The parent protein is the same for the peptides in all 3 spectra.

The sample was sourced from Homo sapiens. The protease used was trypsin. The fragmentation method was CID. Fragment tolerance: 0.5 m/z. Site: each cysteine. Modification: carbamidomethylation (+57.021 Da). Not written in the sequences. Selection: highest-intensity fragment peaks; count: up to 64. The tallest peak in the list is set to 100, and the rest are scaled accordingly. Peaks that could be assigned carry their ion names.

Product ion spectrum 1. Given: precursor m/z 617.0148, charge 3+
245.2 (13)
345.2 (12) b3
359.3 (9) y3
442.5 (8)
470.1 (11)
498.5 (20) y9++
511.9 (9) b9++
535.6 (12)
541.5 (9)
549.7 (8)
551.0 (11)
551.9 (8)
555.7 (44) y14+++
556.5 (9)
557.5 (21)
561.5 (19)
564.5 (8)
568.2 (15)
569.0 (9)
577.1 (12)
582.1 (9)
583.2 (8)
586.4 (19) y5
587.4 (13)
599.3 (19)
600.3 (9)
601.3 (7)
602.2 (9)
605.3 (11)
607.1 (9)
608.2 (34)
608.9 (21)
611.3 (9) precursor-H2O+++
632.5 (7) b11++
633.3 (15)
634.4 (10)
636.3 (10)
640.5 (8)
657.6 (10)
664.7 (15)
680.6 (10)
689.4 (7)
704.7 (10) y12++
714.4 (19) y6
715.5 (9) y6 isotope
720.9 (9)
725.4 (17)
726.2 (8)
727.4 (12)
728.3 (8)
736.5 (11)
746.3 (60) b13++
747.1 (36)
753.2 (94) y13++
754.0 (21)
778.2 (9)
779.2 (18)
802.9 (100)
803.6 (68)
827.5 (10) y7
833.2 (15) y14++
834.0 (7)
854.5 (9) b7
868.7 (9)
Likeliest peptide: ALCPHKFPAIQNLALR (confidence 0.99)

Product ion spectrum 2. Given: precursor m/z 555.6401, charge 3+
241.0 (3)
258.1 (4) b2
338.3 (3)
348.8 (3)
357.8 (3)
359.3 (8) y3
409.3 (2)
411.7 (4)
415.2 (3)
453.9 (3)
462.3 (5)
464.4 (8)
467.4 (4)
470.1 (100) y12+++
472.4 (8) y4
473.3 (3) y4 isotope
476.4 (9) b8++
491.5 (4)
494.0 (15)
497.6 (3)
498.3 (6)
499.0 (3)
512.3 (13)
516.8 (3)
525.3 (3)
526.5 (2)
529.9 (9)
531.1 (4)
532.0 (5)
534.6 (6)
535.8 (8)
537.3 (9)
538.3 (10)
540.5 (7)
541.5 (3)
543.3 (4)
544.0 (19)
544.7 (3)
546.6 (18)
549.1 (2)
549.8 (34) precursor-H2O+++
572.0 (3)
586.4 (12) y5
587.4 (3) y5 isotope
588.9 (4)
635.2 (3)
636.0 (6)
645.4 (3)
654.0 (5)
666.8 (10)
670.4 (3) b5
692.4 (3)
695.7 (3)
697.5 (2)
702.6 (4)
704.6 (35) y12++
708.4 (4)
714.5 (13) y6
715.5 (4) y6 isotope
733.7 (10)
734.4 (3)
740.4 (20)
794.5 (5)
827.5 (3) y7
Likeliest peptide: CPHKFPAIQNLALR (confidence 0.99)

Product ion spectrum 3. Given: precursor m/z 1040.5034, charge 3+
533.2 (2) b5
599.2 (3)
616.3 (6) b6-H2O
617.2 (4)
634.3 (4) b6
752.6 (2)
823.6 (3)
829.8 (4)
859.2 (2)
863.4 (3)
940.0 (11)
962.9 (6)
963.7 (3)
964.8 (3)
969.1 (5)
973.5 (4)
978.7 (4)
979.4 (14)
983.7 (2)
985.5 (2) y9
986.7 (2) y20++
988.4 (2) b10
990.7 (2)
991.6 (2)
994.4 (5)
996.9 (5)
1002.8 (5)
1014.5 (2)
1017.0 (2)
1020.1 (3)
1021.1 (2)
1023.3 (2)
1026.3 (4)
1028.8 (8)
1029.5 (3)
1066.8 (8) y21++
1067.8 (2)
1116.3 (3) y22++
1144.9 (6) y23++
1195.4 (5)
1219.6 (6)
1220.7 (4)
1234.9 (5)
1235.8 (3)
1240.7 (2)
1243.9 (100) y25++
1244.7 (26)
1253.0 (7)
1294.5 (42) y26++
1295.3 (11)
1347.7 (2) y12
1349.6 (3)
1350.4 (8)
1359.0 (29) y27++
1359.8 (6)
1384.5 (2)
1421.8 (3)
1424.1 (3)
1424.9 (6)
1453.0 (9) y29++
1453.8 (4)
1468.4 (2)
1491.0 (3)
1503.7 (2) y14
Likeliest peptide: NTGMETPTGVCAALAAAGVQPHSLDLSHNSL (confidence 0.99)

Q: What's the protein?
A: Monocyte differentiation antigen CD14 (CD14, P08571).

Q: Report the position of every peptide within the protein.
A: ALCPHKFPAIQNLALR (215-230), CPHKFPAIQNLALR (217-230), NTGMETPTGVCAALAAAGVQPHSLDLSHNSL (231-261).

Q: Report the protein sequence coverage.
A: Covered residues: 47/375 (13%).